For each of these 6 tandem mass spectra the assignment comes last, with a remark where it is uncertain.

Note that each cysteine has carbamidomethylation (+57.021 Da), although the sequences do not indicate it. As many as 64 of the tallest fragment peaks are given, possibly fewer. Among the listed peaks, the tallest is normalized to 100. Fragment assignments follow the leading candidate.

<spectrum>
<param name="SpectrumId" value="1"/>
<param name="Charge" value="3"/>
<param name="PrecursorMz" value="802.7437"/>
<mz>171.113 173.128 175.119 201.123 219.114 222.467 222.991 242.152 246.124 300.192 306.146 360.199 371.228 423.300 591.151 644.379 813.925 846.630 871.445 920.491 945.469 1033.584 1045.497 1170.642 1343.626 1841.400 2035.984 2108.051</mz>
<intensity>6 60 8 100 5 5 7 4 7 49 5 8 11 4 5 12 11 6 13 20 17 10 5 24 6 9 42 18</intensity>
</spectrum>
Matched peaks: 175.119 = y1 +R; 360.199 = y3 +QG; 644.379 = y6 +GKV; 920.491 = y8 +FE; 1033.584 = y9 +L; 1170.642 = y10 +H; 813.925 = y15^2+; 871.445 = y16^2+ +D; 2035.984 = y18 +FF; 201.123 = b2 +SL; 300.192 = b3 +V; 371.228 = b4 +A; 1045.497 = y19-17^2+; 173.128 = a2; 171.113 = internal VA; 219.114 = internal AF
Candidate: SLVAFFDGGNDIHLFEGKVQGR (firm, 99%)
Modifications: none
Calculated monoisotopic mass: 2405.2128 Da
Matched intensity: 81%

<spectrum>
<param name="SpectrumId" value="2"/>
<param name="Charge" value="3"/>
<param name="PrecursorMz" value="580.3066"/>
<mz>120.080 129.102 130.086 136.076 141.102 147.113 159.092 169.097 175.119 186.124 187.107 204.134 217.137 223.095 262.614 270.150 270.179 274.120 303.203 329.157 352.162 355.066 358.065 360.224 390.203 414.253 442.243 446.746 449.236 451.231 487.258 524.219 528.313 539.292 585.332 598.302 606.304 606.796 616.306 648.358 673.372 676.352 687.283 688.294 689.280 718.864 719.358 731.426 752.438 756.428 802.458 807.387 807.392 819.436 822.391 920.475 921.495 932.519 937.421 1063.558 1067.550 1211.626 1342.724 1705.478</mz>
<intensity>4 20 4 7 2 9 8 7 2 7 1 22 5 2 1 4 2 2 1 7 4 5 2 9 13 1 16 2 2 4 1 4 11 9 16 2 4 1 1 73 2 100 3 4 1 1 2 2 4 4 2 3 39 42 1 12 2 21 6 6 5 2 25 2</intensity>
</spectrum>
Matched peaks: 147.113 = y1 +K; 204.134 = y2 +G; 303.203 = y3 +V; 360.224 = y4 +G; 528.313 = y6 +PA; 585.332 = y7 +G; 819.436 = y9 +FS; 932.519 = y10 +L; 1063.558 = y11 +M; 329.157 = b3 +GRD; 442.243 = b4 +L; 539.292 = b5 +P; 270.150 = b5^2+; 676.352 = b6 +H; 807.392 = b7 +M; 920.475 = b8 +L; 1067.550 = b9 +F; 606.304 = b11^2+ +SG; 718.864 = b14^2+ +PAG; 129.102 = y1-18; 130.086 = y1-17; 186.124 = y2-18; 187.107 = y2-17; 648.358 = a6; 141.102 = internal PA-28; 169.097 = internal PA; 120.080 = imm. F
Candidate: GRDLPHMLFSGPAGVGK (firm, 99%)
Modifications: none
Calculated monoisotopic mass: 1737.8985 Da
Matched intensity: 77%

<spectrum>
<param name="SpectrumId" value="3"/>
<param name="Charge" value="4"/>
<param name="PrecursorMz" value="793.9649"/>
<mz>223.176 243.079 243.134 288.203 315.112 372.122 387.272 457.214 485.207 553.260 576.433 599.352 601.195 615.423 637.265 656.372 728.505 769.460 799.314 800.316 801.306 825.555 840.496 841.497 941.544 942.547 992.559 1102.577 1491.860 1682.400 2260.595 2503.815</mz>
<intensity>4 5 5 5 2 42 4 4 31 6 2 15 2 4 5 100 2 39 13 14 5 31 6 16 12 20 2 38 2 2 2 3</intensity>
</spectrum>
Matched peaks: 288.203 = y2 +IR; 615.423 = y5 +ITL; 728.505 = y6 +L; 825.555 = y7 +P; 243.134 = b2 +LE
Candidate: LELIM[Oxidation]RPDGSIVTKIPGSPVDIPLITLIR (tentative, 60%)

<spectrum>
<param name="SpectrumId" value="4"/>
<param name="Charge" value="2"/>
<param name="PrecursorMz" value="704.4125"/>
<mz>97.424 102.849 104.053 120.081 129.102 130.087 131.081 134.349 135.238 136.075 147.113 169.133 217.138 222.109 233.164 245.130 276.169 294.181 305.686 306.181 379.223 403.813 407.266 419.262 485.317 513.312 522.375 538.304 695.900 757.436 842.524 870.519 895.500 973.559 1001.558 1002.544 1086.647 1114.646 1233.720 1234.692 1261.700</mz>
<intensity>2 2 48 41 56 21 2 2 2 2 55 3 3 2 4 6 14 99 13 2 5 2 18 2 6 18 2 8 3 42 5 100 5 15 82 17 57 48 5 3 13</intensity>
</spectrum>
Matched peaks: 147.113 = y1 +K; 294.181 = y2 +F; 407.266 = y3 +I; 538.304 = y4 +M; 895.500 = y7 +PFL; 513.312 = b5; 305.686 = b6^2+ +P; 757.436 = b7 +F; 379.223 = b7^2+; 870.519 = b8 +L; 1001.558 = b9 +M; 1114.646 = b10 +I; 1261.700 = b11 +F; 129.102 = y1-18; 130.087 = y1-17; 276.169 = y2-18; 1233.720 = y11-18; 1234.692 = y11-17; 485.317 = a5; 842.524 = a8; 973.559 = a9; 1086.647 = a10; 695.900 = precursor-17^2+; 245.130 = internal PF; 104.053 = imm. M; 120.081 = imm. F
Candidate: RISGVPFLMIFK (firm, 99%)
Modifications: none
Calculated monoisotopic mass: 1406.8108 Da
Matched intensity: 94%

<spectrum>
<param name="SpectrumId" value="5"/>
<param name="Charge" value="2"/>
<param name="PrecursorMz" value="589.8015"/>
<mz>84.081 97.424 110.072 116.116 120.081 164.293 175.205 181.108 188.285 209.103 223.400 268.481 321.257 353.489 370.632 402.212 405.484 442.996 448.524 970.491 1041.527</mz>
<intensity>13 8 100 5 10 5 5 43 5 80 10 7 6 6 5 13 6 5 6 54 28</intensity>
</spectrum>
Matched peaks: 970.491 = y8; 1041.527 = y9 +A; 209.103 = b2 +HA; 402.212 = y3-17; 181.108 = a2; 110.072 = imm. H; 120.081 = imm. F
Candidate: HASSLYTPFR (tentative, 60%)

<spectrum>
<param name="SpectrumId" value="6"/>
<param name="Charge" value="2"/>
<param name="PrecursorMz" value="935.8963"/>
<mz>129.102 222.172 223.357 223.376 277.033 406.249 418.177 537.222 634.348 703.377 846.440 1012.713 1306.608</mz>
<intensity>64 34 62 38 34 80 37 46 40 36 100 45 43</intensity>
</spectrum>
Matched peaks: 406.249 = y3 +KMK; 846.440 = y7; 418.177 = b5; 129.102 = y1-18
Candidate: AGMTGM[Oxidation]DDTEPDDIKMK (tentative, 60%); AGM[Oxidation]TGMDDTEPDDIKMK (speculative, 25%)

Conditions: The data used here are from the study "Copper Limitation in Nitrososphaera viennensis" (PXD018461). The sample material stems from Nitrososphaera viennensis EN76. Digestion enzyme: trypsin. The mass spectrometer was Q Exactive Plus. Peaks come from MaxQuant's processed lists, in which most multiply charged fragments are given as 1+.